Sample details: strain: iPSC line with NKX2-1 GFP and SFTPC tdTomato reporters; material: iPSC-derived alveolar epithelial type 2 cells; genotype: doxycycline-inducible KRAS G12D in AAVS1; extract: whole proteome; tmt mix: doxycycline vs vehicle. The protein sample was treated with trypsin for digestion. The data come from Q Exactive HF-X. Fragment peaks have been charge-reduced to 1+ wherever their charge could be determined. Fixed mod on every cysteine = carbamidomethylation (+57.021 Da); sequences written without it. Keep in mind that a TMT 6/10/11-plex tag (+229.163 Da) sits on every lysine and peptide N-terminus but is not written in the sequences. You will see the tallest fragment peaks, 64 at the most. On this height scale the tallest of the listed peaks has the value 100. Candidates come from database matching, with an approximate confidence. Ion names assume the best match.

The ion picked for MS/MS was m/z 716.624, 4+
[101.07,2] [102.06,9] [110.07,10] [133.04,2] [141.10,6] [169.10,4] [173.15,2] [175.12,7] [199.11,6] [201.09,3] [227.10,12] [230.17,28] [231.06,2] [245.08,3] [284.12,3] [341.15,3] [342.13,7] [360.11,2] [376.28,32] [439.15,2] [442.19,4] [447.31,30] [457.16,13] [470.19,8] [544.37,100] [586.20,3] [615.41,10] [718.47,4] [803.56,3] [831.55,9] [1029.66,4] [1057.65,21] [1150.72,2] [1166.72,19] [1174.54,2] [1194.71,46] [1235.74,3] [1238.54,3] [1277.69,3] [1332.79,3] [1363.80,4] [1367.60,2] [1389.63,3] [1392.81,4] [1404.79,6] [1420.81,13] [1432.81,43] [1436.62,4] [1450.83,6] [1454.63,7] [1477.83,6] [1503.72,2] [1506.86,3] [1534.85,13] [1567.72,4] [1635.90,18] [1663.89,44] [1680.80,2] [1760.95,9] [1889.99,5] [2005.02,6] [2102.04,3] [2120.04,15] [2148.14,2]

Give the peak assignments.
y1 (376.28) | y2 (447.31) | y3 (544.37) | y4 (615.41) | b2 (718.47) | b3 (831.55) | b5 (1057.65) | b6 (1194.71) | b8 (1420.81) | b9 (1477.83) | b10 (1534.85) | b11 (1663.89) | b12 (1760.95) | b13 (1889.99) | b14 (2005.02) | b15 (2120.04) | b15-H2O (2102.04) | a3 (803.56) | a5 (1029.66) | a6 (1166.72) | a8 (1392.81) | a10 (1506.86) | a11 (1635.90) | int. AP-CO (141.10) | int. AP (169.10) | int. PE-CO (199.11) | int. EA (201.09) | int. PE (227.10) | int. DD (231.06) | int. ED (245.08) | int. PEG (284.12) | int. PEGG (341.15) | int. PED (342.13) | int. EDD (360.11) | int. PEDD (457.16) | int. PEGGE (470.19) | int. PEDDE (586.20) | imm(E) (102.06) | imm(H) (110.07) | tag ion (230.17)

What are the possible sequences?
1. MKLPEHPEGGEPEDDEAPAK (confidence 0.99)

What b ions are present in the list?
b2, b3, b5, b6, b8, b9, b10, b11, b12, b13, b14 and b15.

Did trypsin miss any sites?
The peptide has 1, after K2.